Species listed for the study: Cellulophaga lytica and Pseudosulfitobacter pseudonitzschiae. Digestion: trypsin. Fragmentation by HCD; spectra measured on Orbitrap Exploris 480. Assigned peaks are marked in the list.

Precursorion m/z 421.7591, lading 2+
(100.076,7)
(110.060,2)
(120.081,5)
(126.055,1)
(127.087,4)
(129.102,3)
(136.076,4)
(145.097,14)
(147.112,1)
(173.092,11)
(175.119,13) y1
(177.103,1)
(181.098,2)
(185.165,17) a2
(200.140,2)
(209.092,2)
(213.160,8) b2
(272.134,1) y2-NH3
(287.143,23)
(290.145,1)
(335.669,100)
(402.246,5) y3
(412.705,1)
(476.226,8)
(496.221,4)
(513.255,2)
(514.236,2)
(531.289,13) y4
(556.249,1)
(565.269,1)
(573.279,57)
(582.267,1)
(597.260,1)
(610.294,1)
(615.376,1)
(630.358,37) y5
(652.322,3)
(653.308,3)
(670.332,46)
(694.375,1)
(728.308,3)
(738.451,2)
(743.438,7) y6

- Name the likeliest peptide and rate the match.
  VLVELNR
Probability correct: 0.99
Competing matches: nothing close

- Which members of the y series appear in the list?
  y1, y3, y4, y5 and y6.

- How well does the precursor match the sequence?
  The error is +1.8 ppm, given a calculated m/z of 421.7584.

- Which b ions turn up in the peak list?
  b2.

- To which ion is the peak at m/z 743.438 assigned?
  The signal at m/z 743.438 corresponds to y6, namely the last 6 residues (LVELNR), charge 1+.